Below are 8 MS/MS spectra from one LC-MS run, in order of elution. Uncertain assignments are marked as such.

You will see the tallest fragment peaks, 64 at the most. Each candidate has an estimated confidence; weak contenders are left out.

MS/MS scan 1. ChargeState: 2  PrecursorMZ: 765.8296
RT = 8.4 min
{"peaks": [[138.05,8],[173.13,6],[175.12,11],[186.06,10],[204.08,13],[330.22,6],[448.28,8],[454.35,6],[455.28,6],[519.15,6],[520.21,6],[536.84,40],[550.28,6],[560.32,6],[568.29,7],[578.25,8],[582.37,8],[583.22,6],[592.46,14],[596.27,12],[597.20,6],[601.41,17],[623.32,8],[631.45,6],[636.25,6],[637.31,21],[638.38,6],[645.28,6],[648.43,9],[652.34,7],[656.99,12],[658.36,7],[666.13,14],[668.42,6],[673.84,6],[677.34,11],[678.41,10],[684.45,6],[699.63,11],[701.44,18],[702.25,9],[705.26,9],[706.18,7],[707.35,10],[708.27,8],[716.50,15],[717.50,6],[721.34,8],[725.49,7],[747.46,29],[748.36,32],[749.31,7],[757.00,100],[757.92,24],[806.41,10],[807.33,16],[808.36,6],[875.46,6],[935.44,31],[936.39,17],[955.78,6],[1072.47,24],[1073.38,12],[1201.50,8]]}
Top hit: EAEEHQETQ(deam)C(cam)LR (low); else EAEEHQ(deam)ETQC(cam)LR (very low)
The doubt is over which residue is modified.
Protein's organism: Homo sapiens
Matched peaks under the best match: 173.13 a2; 175.12 y1; 330.22 b3; 448.28 y3; 536.84 y8++; 560.32 y4-NH3; 568.29 a5; 578.25 b5-H2O; 592.46 y9-H2O++; 596.27 b5; 597.20 b5 iso1; 601.41 y9++; 656.99 y10-H2O++; 666.13 y10++; 701.44 y11++; 707.35 b6-NH3; 757.00 precursor-H2O++; 807.33 y6; 808.36 y6 iso1; 935.44 y7; 1072.47 y8; 1073.38 y8 iso1; 1201.50 y9

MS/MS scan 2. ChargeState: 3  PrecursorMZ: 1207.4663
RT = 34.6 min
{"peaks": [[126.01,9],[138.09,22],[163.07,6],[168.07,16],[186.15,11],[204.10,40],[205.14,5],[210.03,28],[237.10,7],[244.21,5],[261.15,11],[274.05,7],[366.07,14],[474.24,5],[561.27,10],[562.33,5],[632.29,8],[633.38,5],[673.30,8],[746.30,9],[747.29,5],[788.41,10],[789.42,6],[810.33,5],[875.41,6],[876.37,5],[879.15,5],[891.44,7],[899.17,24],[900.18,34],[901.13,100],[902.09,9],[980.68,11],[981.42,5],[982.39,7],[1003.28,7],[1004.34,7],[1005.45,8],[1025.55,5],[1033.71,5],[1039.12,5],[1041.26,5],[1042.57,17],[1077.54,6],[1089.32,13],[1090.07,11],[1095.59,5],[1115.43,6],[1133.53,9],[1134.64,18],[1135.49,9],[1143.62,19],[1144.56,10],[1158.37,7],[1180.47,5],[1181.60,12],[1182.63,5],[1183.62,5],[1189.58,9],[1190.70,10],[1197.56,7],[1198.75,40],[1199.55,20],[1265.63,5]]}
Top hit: M(ox)QEDEFDQGNQEQEDNSNAEMEEEN(deam)ASNVNK isolated at M+1 (low); else M(ox)QEDEFDQGNQEQEDN(deam)SNAEMEEENASNVNK isolated at M+1 (very low); else M(ox)QEDEFDQGNQEQEDNSN(deam)AEMEEEN(deam)ASNVNK (very low)
Matched peaks under the best match: 244.21 y2-NH3; 261.15 y2; 474.24 y4; 561.27 y5; 632.29 y6; 1005.45 y9; 1134.64 y10; 1135.49 y10 iso1; 1265.63 y11

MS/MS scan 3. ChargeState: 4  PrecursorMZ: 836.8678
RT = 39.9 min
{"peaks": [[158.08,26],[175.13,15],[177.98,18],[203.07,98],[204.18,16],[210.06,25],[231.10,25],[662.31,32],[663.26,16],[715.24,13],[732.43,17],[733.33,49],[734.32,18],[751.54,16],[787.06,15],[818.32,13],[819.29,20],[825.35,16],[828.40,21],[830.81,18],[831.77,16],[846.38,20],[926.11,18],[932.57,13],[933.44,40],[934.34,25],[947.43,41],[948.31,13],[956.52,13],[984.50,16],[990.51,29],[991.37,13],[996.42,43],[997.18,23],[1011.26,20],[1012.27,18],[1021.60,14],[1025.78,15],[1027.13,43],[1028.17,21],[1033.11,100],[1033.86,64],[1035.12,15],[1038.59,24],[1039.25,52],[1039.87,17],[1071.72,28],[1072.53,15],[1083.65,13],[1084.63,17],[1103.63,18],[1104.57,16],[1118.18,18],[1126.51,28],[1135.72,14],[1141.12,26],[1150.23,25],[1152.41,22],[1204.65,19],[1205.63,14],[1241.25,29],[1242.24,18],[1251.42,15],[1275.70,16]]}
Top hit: MVQEQC(cam)C(cam)HSQLEELHC(cam)ATGISLANEQ(deam)DR (low); else MVQEQC(cam)C(cam)HSQLEELHC(cam)ATGISLAN(deam)EQDR (very low)
The doubt is over which residue is modified.
Protein's organism: Homo sapiens
Matched peaks under the best match: 158.08 y1-NH3; 175.13 y1; 203.07 a2; 210.06 y3++; 231.10 b2; 662.31 y5; 663.26 y5 iso1; 715.24 y6-H2O; 733.33 y6; 734.32 y6 iso1; 787.06 y14++; 828.40 y7-H2O; 846.38 y7; 933.44 y8; 934.34 y8 iso1; 996.42 y25+++; 1039.25 y26+++; 1103.63 y10; 1141.12 b19-H2O++; 1150.23 b19++; 1204.65 y11; 1205.63 y11 iso1; 1241.25 b21-H2O++; 1275.70 y12

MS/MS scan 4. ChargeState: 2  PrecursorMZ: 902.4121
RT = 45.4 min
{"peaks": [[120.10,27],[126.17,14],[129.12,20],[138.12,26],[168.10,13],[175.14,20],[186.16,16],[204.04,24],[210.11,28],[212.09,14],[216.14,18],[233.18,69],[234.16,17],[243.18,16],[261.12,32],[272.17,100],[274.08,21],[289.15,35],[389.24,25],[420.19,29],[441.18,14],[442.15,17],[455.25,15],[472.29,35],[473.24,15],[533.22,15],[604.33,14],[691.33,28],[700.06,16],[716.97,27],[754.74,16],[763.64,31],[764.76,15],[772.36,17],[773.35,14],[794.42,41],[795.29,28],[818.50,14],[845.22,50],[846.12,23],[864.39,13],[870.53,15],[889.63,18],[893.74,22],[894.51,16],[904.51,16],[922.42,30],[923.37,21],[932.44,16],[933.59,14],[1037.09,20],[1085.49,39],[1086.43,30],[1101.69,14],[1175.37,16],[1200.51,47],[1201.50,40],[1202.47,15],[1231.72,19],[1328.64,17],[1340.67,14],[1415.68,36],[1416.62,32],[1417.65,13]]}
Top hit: FIQSQDYQCSALMGGR (high)
Precursor mass error: +0.9 ppm; Protein's organism: Homo sapiens
Matched peaks: 175.14 y1; 233.18 a2; 243.18 b2-H2O; 261.12 b2; 272.17 y3-NH3; 289.15 y3; 389.24 b3; 420.19 y4; 533.22 y5; 604.33 y6 or b5; 691.33 y7; 772.36 y14++; 794.42 y8; 864.39 b7-H2O; 893.74 precursor-H2O++; 922.42 y9; 923.37 y9 iso1; 1085.49 y10; 1086.43 y10 iso1; 1200.51 y11; 1201.50 y11 iso1; 1328.64 y12; 1415.68 y13; 1416.62 y13 iso1

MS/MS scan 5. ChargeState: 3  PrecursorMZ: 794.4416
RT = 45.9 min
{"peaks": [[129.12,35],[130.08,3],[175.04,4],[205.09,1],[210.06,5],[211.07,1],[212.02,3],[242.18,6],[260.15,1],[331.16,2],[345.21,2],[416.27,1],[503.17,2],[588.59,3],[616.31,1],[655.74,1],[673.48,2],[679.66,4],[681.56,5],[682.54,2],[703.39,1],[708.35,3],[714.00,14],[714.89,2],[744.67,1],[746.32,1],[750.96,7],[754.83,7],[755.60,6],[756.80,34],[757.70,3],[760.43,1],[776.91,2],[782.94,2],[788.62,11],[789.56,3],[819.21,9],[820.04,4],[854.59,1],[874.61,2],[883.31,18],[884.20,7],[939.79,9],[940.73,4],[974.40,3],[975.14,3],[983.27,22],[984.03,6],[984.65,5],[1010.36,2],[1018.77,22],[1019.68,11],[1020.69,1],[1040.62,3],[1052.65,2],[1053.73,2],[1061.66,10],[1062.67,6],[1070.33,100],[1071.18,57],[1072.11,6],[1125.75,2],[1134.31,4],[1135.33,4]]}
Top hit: not identified

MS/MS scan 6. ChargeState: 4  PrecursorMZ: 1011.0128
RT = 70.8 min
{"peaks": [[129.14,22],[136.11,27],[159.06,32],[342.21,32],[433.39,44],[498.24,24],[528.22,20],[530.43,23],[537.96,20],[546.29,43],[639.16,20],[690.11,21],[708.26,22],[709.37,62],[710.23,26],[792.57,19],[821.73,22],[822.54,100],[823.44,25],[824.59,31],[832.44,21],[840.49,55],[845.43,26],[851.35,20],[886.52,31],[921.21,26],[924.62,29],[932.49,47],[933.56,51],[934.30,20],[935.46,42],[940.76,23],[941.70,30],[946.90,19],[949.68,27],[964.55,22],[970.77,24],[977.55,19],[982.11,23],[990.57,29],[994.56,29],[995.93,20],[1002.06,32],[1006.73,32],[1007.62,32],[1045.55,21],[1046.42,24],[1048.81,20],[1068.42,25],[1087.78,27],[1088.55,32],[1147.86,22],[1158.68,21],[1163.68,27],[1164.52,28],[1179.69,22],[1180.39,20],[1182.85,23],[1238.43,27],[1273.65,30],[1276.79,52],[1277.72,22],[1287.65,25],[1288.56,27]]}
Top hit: SSQSLLHSNGYNYLDWYLQKPGQSPQLLIYLGSNR isolated at M+1 (fairly high)
Protein's organism: Homo sapiens
Matched peaks: 136.11 immonium Y; 159.06 immonium W; 433.39 y4; 528.22 y5-H2O; 546.29 y5; 709.37 y6; 710.23 y6 iso1; 822.54 y7; 840.49 b8 or b15++; 933.56 b16++; 935.46 y8; 1048.81 y9; 1088.55 y19++; 1158.68 y10-H2O; 1273.65 y11; 1276.79 b22++; 1288.56 b12

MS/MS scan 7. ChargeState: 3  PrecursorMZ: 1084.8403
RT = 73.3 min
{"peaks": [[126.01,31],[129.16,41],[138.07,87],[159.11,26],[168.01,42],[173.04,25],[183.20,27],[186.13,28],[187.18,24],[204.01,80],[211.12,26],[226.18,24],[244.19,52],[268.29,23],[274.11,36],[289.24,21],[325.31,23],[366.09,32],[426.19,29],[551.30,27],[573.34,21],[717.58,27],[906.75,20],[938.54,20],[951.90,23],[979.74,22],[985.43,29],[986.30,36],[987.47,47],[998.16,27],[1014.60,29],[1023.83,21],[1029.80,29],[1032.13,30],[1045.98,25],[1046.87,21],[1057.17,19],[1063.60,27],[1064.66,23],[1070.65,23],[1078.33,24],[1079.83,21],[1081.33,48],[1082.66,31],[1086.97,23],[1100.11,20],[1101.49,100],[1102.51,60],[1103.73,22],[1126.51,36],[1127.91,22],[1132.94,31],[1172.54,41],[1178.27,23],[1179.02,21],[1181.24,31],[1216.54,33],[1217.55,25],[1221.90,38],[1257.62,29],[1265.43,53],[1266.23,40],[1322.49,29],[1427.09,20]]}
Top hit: GVSVGPILSSSASDIFC(cam)DN(deam)EN(deam)GPNFLFHNR (low); else GVSVGPILSSSASDIFC(cam)DNEN(deam)GPN(deam)FLFHNR (very low); else GVSVGPILSSSASDIFC(cam)DNENGPN(deam)FLFHNR isolated at M+1 (very low)
Protein's organism: Homo sapiens
Matched peaks under the best match: 129.16 a2; 226.18 b3-H2O; 244.19 b3; 289.24 y2; 426.19 y3; 551.30 y9++; 573.34 y4; 951.90 y25+++; 1101.49 y9; 1102.51 y9 iso1; 1178.27 y20++; 1216.54 y10; 1217.55 y10 iso1; 1221.90 y21++; 1257.62 b14; 1265.43 y22++; 1322.49 y23++; 1427.09 y25++

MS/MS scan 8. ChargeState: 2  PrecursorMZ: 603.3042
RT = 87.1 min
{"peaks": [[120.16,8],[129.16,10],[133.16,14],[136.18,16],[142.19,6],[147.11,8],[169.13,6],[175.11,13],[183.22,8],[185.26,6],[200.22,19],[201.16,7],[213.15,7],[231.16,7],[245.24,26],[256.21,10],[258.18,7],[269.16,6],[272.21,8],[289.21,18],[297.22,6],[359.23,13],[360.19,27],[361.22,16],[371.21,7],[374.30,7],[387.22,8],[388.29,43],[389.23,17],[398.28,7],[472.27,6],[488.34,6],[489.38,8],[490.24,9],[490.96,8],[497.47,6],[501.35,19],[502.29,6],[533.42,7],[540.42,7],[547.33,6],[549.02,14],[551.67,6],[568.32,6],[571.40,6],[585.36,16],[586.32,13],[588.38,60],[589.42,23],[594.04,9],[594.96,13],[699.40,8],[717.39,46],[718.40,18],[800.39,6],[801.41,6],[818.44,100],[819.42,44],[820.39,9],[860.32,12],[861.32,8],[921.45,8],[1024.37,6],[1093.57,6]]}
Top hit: PFDEIGGPAFR (very low); else EN(deam)RSLSEEIK (very low)
The evidence is split between these peptides.
Matched peaks under the best match: 120.16 immonium F; 175.11 y1; 245.24 b2; 359.23 y7++; 360.19 b3; 489.38 b4; 490.24 y4; 547.33 y5; 717.39 y7; 718.40 y7 iso1

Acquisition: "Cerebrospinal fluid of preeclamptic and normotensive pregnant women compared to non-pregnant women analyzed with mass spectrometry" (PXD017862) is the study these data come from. Material from Homo sapiens was analysed. CSF (1 mL) taken before anesthetic administration, centrifuged within one hour, stored at -80 °C; label-free LC-MS/MS on an Orbitrap Fusion Lumos. Recorded for this sample: material: cerebrospinal fluid; clinical group: non-pregnant. The protease used was trypsin. Fragment spectra were generated by HCD and measured on Orbitrap Fusion Lumos. Fragment masses are of low resolution, good to about 0.5 m/z.